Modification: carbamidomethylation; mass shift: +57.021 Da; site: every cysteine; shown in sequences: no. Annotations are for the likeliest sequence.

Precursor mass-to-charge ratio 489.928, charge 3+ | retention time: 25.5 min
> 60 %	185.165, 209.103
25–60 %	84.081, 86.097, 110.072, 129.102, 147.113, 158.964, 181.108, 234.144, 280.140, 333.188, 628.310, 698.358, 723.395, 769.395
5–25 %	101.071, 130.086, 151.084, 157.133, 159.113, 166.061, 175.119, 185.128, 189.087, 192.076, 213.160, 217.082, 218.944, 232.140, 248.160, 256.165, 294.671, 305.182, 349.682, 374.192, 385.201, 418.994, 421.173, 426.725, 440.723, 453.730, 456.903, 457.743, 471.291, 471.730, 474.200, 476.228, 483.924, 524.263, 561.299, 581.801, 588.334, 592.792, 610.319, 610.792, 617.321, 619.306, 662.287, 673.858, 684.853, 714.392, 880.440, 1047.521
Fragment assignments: y1 +K = 147.113; y2 +T = 248.160; y6 = 588.334; y6^2+ = 294.671; y10 = 1047.521; y10^2+ = 524.263; y11^2+ +H = 592.792; y12^2+ +A = 628.310; y13^2+ +I = 684.853; y13^3+ = 456.903; b2 +VI = 213.160; b8 = 880.440; b8^2+ = 440.723; y1-18 = 129.102; y1-17 = 130.086; y12-18^2+ = 619.306; a2 = 185.165; parent-18^3+ = 483.924; imm(K-17) = 84.081; imm(L/I) = 86.097; imm(H) = 110.072
Assignment: VIAHGKDHPTAATK with a sodium ion in place of a proton (+21.982 Da) (unlocalised) (strong)
Source protein: Pyruvate carboxylase, mitochondrial (PC, P11498) | Taxon: Homo sapiens

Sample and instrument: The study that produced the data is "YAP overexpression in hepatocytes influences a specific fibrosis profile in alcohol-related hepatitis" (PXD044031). The sample was sourced from Homo sapiens. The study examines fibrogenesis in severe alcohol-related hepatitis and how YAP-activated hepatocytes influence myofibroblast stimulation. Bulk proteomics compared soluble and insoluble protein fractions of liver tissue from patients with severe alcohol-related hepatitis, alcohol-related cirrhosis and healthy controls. Liver homogenised in RIPA buffer; soluble supernatant and insoluble pellet (re-extracted in RIPA) fractions; eFASP trypsin digestion; LC-MS/MS on Q Exactive Plus; MaxQuant label-free quantification. Sample conditions: material: liver tissue; extract: insoluble fraction (RIPA pellet re-extraction). For digestion, trypsin was used. The peptide ions were fragmented by HCD; the mass spectrometer was Q Exactive Plus.